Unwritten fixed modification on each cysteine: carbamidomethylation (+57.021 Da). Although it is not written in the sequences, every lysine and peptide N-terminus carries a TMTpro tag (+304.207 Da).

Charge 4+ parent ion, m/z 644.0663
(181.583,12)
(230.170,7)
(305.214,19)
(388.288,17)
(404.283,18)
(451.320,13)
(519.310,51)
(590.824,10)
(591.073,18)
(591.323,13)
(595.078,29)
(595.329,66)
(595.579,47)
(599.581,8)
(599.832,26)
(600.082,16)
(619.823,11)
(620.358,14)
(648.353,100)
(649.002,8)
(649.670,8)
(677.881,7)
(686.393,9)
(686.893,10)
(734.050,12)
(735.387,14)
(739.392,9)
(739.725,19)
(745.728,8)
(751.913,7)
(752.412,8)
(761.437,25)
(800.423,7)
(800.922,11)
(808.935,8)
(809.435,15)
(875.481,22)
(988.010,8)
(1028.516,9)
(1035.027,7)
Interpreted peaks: [(648.353, "b3"), (519.310, "b2"), (761.437, "b4"), (875.481, "b5"), (305.214, "whole tag"), (404.283, "b1"), (620.358, "a3"), (735.387, "y9-H3PO4 2+"), (451.320, "y1")]
Peptide candidates:
1) VDEINMNNLS[Phospho]RRES[Phospho]K - firm, 99%
Mods: phosphorylation on S10 and phosphorylation on S14; Elemental formula: C88[13C]14H177N27[15N]4O39P2S; Calculated monoisotopic mass: 2572.2367 Da; Explained intensity: 38%; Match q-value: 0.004; Source protein: Bromodomain protein, putative (PF3D7_1234100, Q8I581); Residues: 39-53; Species: Plasmodium falciparum; Observed mass: 2572.236 Da; Stretches of unproven order: M6-S14

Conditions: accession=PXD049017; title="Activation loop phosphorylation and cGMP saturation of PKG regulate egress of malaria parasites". Sample: Plasmodium falciparum 3D7. Peptides were generated by digestion with trypsin. The mass spectrometer used was Orbitrap Eclipse, with HCD as the fragmentation method.